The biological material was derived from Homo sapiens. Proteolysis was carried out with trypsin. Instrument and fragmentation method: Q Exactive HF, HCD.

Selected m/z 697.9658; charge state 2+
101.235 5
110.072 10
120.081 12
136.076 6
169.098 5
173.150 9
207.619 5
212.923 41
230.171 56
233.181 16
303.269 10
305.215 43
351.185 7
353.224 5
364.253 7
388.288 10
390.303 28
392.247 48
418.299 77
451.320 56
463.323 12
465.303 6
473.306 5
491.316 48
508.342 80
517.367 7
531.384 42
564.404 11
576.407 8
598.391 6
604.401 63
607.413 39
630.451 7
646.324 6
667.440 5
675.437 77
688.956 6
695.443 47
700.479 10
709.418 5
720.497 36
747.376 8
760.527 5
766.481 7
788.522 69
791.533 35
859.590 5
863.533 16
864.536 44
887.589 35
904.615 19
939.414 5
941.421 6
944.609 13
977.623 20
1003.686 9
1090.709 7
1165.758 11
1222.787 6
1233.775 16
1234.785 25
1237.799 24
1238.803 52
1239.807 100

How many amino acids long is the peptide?
Peptide length = 8 residues.

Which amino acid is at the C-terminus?
The residue is lysine (K).

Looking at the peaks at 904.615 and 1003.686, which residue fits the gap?
Subtraction gives 99.071, which matches the residue mass of valine (V) (99.068).

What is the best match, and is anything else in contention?
(+304.21)-SVLALVGK(+304.21), probability 0.99

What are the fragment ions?
y2 at 508.342; b4 at 675.437; b5 at 788.522; b3 at 604.401; y1 at 451.320; b2 at 491.316; b1 at 392.247; tag ion at 305.215; y3 at 607.413; y4 at 720.497; y5 at 791.533; b6 at 887.589; y6 at 904.615; b7 at 944.609; a2 at 463.323; y7 at 1003.686; a3 at 576.407; a1 at 364.253; parent-H2O^2 at 688.956; a5 at 760.527; b2-H2O at 473.306; a6 at 859.590

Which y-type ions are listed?
y1, y2, y3, y4, y5, y6 and y7.

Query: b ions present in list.
b1, b2, b3, b4, b5, b6 and b7.

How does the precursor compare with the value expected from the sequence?
Referenced to the computed m/z of 697.9650, the error is +1.2 ppm.

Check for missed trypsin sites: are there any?
There are none.